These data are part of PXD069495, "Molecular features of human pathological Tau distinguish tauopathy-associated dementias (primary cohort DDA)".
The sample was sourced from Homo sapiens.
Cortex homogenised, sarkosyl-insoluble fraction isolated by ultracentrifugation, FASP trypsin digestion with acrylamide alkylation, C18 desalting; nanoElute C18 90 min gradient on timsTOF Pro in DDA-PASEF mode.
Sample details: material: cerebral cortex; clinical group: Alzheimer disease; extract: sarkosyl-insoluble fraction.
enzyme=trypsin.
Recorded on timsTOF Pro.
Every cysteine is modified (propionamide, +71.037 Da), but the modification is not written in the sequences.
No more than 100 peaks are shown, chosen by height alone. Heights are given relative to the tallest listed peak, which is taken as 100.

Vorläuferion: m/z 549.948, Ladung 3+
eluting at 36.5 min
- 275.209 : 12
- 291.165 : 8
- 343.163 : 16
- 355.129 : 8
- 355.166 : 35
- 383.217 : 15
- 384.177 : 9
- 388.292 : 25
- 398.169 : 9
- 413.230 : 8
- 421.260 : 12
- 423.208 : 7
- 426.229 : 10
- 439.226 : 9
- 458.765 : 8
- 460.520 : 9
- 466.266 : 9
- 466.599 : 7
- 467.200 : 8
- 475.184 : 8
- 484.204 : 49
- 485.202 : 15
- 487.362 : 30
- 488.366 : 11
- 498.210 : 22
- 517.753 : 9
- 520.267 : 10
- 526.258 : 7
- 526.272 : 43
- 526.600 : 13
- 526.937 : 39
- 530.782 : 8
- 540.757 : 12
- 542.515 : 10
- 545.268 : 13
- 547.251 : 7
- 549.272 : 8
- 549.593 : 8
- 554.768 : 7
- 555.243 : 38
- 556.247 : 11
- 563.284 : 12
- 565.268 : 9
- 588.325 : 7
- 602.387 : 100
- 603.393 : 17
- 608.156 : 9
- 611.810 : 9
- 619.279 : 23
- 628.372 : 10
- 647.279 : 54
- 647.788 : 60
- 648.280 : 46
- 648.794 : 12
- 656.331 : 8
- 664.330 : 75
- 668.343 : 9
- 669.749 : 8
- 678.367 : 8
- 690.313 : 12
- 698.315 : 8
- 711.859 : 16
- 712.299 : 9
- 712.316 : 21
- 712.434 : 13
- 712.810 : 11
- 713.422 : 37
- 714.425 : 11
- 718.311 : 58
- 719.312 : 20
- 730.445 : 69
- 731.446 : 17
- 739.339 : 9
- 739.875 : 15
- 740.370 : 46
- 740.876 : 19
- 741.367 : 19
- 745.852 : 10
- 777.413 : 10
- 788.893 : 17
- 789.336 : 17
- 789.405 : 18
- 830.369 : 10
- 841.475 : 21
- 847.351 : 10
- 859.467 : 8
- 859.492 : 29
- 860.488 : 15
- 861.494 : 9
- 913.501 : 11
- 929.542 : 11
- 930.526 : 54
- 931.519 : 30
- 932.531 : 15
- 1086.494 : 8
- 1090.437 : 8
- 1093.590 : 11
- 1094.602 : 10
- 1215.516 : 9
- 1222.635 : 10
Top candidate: APGAEEYAQ[+0.9840]QDVLKK
ID confidence: confident
Not ruled out: nothing close
Formula: C72H114N18O26 | Explained intensity: 45% | Bonds covered: 12 of 14 | From protein: 2',3'-cyclic-nucleotide 3'-phosphodiesterase (CNP, P09543) | Position in protein: 262-276 | Neutral mass: 1646.822 Da
Fragment ions:
m/z 275.209: y2
m/z 343.163: int QDV
m/z 388.292: y3
m/z 484.204: int PGAEE
m/z 487.362: y4
m/z 488.366: y4 M+1
m/z 555.243: b6
m/z 556.247: b6 M+1
m/z 602.387: y5
m/z 603.393: y5 M+1
m/z 690.313: a7
m/z 711.859: y12^2+
m/z 712.434: y6-H2O
m/z 713.422: y6-NH3
m/z 714.425: y6-NH3 M+1
m/z 718.311: b7
m/z 719.312: b7 M+1
m/z 730.445: y6
m/z 731.446: y6 M+1
m/z 740.370: y13^2+
m/z 740.876: y13^2+ M+1
m/z 788.893: y14^2+
m/z 789.336: b8
m/z 841.475: y7-H2O
m/z 859.492: y7
m/z 860.488: y7 M+1
m/z 861.494: y7 M+2
m/z 913.501: y8-NH3
m/z 930.526: y8
m/z 1093.590: y9
m/z 1094.602: y9 M+1
m/z 1222.635: y10